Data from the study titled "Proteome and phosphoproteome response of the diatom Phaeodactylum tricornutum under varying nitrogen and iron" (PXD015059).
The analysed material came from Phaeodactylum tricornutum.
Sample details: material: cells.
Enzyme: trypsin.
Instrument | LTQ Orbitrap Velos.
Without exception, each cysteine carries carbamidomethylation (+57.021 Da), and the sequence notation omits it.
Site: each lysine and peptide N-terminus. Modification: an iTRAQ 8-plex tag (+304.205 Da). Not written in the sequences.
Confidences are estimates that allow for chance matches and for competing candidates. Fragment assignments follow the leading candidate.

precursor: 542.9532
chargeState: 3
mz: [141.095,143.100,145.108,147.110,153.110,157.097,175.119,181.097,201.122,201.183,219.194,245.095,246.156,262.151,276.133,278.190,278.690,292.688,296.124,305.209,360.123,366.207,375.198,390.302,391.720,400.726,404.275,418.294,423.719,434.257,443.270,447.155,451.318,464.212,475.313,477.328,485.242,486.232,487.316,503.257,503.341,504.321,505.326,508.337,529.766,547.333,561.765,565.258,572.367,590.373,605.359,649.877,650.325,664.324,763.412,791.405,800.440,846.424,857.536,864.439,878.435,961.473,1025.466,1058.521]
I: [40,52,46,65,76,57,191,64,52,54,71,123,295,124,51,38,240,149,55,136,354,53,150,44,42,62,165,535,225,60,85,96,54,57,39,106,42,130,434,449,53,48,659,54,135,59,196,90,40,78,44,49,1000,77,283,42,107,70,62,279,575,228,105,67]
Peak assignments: y1 (175.12), int. PM(+15.99) (245.10), y2 (246.16), int. FQ (276.13), int. PM(+15.99)D (360.12), y3 (375.20), a1 (390.30), b1 (418.29), int. SPM(+15.99)D (447.16), a2 (477.33), y4-H2O (485.24), y4-NH3 (486.23), b2-H2O (487.32), y4 (503.26), b2 (505.33), y9-CH4SO++ (529.77), y9++ (561.77), y5 (650.33), y6 (763.41), b5-CH4SO (800.44), b5-H2O (846.42), b5 (864.44), y7 (878.44), y8-CH4SO (961.47), y8 (1025.47), y9-CH4SO (1058.52)
Possible sequences:
1. LSPM(+15.99)DLFQEAR [high, 99%]
Monoisotopic mass: 1625.8390 Da
Error: -0.8 ppm
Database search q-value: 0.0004
Protein match: SSD domain-containing protein (PTTT1_LOCUS11519, A0A8J9SRL6)
Taxon: Phaeodactylum tricornutum
Neutral mass: 1625.838 Da
Order not shown by the fragments: none